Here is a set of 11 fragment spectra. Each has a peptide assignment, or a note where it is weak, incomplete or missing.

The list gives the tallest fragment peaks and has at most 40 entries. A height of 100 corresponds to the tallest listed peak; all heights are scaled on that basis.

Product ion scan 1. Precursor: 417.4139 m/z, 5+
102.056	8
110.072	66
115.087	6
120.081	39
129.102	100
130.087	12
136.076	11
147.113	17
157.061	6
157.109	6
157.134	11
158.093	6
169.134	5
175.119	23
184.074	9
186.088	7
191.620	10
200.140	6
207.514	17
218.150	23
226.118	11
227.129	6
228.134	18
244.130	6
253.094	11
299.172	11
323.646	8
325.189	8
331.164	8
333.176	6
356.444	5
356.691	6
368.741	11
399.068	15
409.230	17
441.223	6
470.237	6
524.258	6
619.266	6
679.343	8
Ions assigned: {"147.113": "y1 +K", "218.150": "y2 +A", "333.176": "y3 +D", "470.237": "y4 +H", "356.691": "y6^2 +NK", "679.343": "y12^2", "228.134": "b2 +LN", "299.172": "b3 +A", "129.102": "y1-H2O", "130.087": "y1-NH3", "200.140": "a2", "331.164": "int. SDK", "102.056": "imm(E)", "110.072": "imm(H)"}
Possible identities:
  LNAAGDAISDKVSENKHDAK	0.90
Molecular formula: C86H143N27O33
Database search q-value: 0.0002
Order not shown by the fragments: L1-N2, A4-I8, S9-E14, N15-K16

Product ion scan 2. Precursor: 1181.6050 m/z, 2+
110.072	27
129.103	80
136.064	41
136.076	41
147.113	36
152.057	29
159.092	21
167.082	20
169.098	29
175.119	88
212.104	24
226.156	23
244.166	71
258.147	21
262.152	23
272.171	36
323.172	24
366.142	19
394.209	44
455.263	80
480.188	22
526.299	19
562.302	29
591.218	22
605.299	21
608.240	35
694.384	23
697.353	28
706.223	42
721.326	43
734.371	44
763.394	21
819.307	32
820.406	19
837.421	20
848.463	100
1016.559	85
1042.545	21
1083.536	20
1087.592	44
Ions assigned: {"147.113": "y1 +K", "244.166": "y2 +P", "455.263": "y4 +PN", "526.299": "y5 +A", "694.384": "y7 +PA", "848.463": "y9 +PG", "1016.559": "y11 +PA", "1087.592": "y12 +A", "129.103": "y1-H2O", "226.156": "y2-H2O", "706.223": "b6-NH3", "819.307": "b7-NH3", "837.421": "b8-H3PO4", "169.098": "int. AP", "212.104": "int. PN", "323.172": "int. PAPG", "394.209": "int. PGPAA"}
Possible identities:
  QGS(ph)QNQLVVQIAPAPGPAAPNPK	0.90
Molecular formula: C100H165N30O34P
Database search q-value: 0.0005
Order not shown by the fragments: Q1-I11, P13-A14, P15-G16, P17-A18, P20-N21

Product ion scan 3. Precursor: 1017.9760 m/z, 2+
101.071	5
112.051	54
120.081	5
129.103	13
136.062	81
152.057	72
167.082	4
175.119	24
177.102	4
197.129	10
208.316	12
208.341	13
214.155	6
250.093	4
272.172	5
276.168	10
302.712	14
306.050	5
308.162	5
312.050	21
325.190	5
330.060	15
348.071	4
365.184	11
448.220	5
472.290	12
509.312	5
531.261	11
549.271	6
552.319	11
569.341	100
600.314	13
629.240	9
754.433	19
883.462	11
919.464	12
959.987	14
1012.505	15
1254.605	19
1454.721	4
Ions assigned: {"175.119": "y1 +R", "276.168": "y2 +T", "472.290": "y4 +PV", "569.341": "y5 +P", "883.462": "y8 +EGQ", "1012.505": "y9 +E", "1254.605": "y11 +NQ", "1454.721": "y13 +TV", "552.319": "y5-NH3", "325.190": "b3-H2O", "101.071": "a1", "214.155": "a2"}
Possible identities:
  QLTGT(ph)TVNQEEGQPPVTR	0.50
  QLT(ph)GTTVNQEEGQPPVTR	0.40
  QLTGTT(ph)VNQEEGQPPVTR	0.05
These differ only in where the modification sits.

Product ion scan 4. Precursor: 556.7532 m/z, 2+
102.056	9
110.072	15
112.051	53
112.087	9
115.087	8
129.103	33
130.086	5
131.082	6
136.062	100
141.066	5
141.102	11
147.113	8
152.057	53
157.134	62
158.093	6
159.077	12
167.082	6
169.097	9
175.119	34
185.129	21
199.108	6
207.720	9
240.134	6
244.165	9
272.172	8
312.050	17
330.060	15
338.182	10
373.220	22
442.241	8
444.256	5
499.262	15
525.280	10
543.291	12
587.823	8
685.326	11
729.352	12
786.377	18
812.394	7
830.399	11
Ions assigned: {"175.119": "y1 +R", "373.220": "y3 +PT", "185.129": "b2 +AL", "158.093": "y1-NH3", "442.241": "y4-H3PO4", "543.291": "y5-H3PO4", "729.352": "y7-H3PO4", "830.399": "y8-H3PO4", "157.134": "a2", "102.056": "imm(E)", "112.087": "imm(R-NH3)"}
Possible identities:
  ALTGETS(ph)PTR	0.95
Molecular formula: C42H74N13O20P
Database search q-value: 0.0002
Order not shown by the fragments: A1-L2, T3-S7, P8-T9

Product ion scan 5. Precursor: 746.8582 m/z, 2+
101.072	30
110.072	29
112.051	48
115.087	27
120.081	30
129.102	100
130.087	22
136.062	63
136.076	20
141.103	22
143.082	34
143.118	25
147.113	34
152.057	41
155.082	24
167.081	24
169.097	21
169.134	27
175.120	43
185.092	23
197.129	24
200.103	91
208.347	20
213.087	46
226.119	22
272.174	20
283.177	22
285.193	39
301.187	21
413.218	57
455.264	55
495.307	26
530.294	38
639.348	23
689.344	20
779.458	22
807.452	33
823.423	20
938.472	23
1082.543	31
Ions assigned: {"147.113": "y1 +K", "530.294": "y5", "143.082": "b2 +AA", "200.103": "b3 +G", "129.102": "y1-H2O", "130.087": "y1-NH3", "1082.543": "y11-H3PO4", "115.087": "a2", "101.072": "imm(Q)"}
Possible identities:
  AAGLPDIS(ph)ASPAQSK	0.50
  AAGLPDISAS(ph)PAQSK	0.35
These differ only in where the modification sits.

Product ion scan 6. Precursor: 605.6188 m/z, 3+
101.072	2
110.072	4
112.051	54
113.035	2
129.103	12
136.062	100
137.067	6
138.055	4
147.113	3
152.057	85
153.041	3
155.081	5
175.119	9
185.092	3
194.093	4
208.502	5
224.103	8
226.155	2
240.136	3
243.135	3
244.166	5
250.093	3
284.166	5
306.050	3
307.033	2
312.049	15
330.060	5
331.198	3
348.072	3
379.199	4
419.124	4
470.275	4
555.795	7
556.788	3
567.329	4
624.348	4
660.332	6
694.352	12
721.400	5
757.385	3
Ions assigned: {"175.119": "y1 +R", "470.275": "y4 +PPT", "567.329": "y5 +P", "624.348": "y6 +G", "721.400": "y7 +P", "284.166": "b3 +VPS", "101.072": "imm(Q)"}
Possible identities:
  VPSTQSQNAT(ph)PGPPPTR	0.75
  VPS(ph)TQSQNATPGPPPTR	0.10
These differ only in where the modification sits.

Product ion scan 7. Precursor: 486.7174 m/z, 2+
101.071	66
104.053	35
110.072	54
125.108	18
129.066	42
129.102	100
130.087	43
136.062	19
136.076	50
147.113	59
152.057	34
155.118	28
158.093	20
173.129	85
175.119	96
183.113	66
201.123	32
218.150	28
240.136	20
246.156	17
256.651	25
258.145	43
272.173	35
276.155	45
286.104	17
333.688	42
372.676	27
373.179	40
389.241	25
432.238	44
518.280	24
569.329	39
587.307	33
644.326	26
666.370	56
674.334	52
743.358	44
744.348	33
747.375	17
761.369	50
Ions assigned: {"147.113": "y1 +K", "276.155": "y2 +E", "389.241": "y3 +I", "518.280": "y4 +E", "201.123": "b2 +LS", "129.102": "y1-H2O", "130.087": "y1-NH3", "258.145": "y2-H2O", "587.307": "y5-H3PO4", "674.334": "y6-H3PO4", "761.369": "y7-H3PO4", "183.113": "b2-H2O", "173.129": "a2"}
Possible identities:
  LSSS(ph)EIEK	0.70
  LSS(ph)SEIEK	0.30
These differ only in where the modification sits.

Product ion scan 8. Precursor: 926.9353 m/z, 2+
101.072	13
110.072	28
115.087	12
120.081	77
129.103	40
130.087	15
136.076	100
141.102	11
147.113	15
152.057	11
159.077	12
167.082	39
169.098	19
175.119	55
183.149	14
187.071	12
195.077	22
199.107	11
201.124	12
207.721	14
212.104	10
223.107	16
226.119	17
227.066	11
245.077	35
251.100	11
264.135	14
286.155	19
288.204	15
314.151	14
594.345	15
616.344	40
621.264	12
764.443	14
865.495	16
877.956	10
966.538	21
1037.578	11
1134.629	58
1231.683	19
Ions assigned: {"175.119": "y1 +R", "764.443": "y7", "865.495": "y8 +T", "966.538": "y9 +T", "1037.578": "y10 +A", "1134.629": "y11 +P", "1231.683": "y12 +P", "616.344": "y12^2", "621.264": "b6-H3PO4", "877.956": "precursor-H3PO4^2", "141.102": "int. PA-CO", "159.077": "int. TG", "169.098": "int. PA", "120.081": "imm(F)", "136.076": "imm(Y)"}
Possible identities:
  SGYFS(ph)PPATTGIFGSKR	0.80
  S(ph)GYFSPPATTGIFGSKR	0.20
These differ only in where the modification sits.

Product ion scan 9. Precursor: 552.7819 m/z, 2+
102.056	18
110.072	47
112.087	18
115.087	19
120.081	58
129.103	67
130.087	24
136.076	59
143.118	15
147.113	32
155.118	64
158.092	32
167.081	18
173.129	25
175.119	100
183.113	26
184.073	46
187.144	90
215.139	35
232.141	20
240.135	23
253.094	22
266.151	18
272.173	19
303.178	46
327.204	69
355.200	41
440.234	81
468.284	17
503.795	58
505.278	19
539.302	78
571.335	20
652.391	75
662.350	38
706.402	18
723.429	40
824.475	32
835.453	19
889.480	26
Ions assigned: {"175.119": "y1 +R", "303.178": "y3 +GA", "440.234": "y4 +H", "539.302": "y5 +V", "652.391": "y6 +L", "723.429": "y7 +A", "824.475": "y8 +T", "158.092": "y1-NH3", "706.402": "y7-NH3", "183.113": "b2-H3PO4", "355.200": "b4-H3PO4", "468.284": "b5-H3PO4", "253.094": "a2", "503.795": "precursor-H3PO4^2", "187.144": "int. IT-CO", "215.139": "int. IT", "110.072": "imm(H)", "112.087": "imm(R-NH3)"}
Possible identities:
  S(ph)ITALVHGAR	0.99
Molecular formula: C44H78N15O16P
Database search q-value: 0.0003
Order not shown by the fragments: S1-I2, G8-A9

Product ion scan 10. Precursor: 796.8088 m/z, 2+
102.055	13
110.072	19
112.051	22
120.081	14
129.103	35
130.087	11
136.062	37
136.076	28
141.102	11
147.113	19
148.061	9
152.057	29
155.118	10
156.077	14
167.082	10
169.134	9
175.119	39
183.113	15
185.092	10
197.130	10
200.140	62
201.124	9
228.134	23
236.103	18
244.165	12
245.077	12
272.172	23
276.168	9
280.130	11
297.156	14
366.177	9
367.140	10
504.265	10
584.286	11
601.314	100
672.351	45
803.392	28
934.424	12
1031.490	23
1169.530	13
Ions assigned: {"175.119": "y1 +R", "276.168": "y2 +T", "504.265": "y4 +PM", "601.314": "y5 +P", "672.351": "y6 +A", "803.392": "y7 +M", "934.424": "y8 +M", "1031.490": "y9 +P", "228.134": "b2 +NI", "584.286": "y5-NH3", "297.156": "b3-H3PO4", "200.140": "a2", "367.140": "a3"}
Possible identities:
  NIS(ph)S(ph)PMMAPPMTR	0.99
Molecular formula: C59H103N17O24P2S3
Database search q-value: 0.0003
Order not shown by the fragments: N1-I2, P10-M11

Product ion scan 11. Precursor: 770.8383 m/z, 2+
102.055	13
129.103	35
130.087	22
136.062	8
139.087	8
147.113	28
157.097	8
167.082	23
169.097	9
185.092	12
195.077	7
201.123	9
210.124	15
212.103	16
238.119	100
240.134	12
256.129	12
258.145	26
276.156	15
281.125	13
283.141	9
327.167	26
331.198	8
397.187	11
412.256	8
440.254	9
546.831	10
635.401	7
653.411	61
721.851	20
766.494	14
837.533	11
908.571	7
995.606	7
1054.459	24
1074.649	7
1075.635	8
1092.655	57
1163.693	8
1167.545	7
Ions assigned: {"147.113": "y1 +K", "276.156": "y2 +E", "129.103": "y1-H2O", "130.087": "y1-NH3", "258.145": "y2-H2O", "1054.459": "b9-H3PO4", "1167.545": "b10-H3PO4", "721.851": "precursor-H3PO4^2", "102.055": "imm(E)"}
Possible identities:
  (pyro)-QPSFS(ph)REQEIEK	0.70
  (pyro)-QPS(ph)FSREQEIEK	0.20
These differ only in where the modification sits.

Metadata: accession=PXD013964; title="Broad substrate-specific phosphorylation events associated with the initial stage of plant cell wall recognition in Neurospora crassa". Sample species: Neurospora crassa. Cleaved with trypsin. Instrument for these spectra: Q Exactive.